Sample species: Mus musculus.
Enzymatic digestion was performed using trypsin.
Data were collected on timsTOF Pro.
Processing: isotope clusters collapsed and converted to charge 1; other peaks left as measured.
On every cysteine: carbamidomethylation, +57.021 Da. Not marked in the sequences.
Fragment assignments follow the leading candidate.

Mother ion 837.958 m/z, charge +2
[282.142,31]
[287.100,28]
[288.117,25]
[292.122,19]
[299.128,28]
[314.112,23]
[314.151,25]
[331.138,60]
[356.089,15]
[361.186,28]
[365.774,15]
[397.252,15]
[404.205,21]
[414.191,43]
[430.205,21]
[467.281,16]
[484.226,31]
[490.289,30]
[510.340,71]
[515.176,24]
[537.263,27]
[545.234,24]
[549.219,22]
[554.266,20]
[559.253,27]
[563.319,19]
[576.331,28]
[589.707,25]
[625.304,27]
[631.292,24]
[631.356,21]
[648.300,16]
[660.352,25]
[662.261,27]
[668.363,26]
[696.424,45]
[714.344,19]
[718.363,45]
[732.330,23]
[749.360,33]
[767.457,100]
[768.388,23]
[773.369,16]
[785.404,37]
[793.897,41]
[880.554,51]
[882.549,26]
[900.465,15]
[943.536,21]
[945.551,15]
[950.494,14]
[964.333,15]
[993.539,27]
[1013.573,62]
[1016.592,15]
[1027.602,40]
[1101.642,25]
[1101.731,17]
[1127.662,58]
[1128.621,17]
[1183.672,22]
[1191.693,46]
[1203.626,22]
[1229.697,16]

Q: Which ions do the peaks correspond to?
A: 397.252 (y3 +HIK); 510.340 (y4 +I); 696.424 (y5 +W); 767.457 (y6 +A); 880.554 (y7 +I); 1027.602 (y8 +F); 361.186 (b3 +VNF); 648.300 (b6 +SEA); 430.205 (b4-H2O); 559.253 (b5-H2O); 288.117 (internal SEA)

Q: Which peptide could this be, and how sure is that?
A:
1. VNFSEAFIAWIHIK - 0.99

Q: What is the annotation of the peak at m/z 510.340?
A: Identity of m/z 510.340: y4 - the last 4 residues (IHIK), charge 1+.

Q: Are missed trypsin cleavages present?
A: Missed sites: 0.

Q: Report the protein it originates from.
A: V-type proton ATPase subunit C 1 (Atp6v1c1, Q9Z1G3), residues 285 to 298 (not unique: other genes encoding it, 1).